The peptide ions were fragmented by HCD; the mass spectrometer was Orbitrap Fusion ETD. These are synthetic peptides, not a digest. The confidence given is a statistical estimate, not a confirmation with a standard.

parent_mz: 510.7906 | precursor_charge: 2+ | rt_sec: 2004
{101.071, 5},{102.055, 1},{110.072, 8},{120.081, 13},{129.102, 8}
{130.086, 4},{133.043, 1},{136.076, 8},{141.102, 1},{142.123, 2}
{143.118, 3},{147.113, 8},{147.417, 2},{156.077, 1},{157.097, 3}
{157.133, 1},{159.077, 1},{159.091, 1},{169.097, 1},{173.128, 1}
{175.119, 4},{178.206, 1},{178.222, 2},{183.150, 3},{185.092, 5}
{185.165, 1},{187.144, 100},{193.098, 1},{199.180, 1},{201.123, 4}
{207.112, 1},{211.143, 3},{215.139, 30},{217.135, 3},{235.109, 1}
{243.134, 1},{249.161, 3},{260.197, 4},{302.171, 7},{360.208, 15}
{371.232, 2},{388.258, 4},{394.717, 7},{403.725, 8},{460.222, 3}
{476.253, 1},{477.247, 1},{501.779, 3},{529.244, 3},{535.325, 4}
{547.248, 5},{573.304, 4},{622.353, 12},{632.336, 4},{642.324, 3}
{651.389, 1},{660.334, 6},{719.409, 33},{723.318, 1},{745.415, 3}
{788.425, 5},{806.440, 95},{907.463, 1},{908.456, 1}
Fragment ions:
101.071 → Imm-Q
120.081 → Imm-F
129.102 → y1-H2O
130.086 → y1-NH3
147.113 → y1
157.097 → int(SP-CO)
173.128 → int(IS-CO)
185.092 → int(SP)
187.144 → a2
201.123 → int(IS)
207.112 → int(SF-CO)
215.139 → b2
235.109 → int(SF)
260.197 → y2
302.171 → b3
360.208 → y6 2+
371.232 → y3-NH3
388.258 → y3
394.717 → y7-H2O 2+
403.725 → y7 2+
460.222 → int(PSFQ)
476.253 → int(SFQL)
501.779 → precursor-H2O 2+
535.325 → y4
573.304 → int(PSFQL)
622.353 → y5
719.409 → y6
788.425 → y7-H2O
806.440 → y7
Top hit: TISPSFQLK
P(correct): 0.99
Molecular formula: C47H77N11O14 | Share of listed intensity explained: 82% | Bonds covered: 7 of 8 | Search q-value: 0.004 | Observed mass: 1019.567 Da | Specificity: one end was not made by the enzyme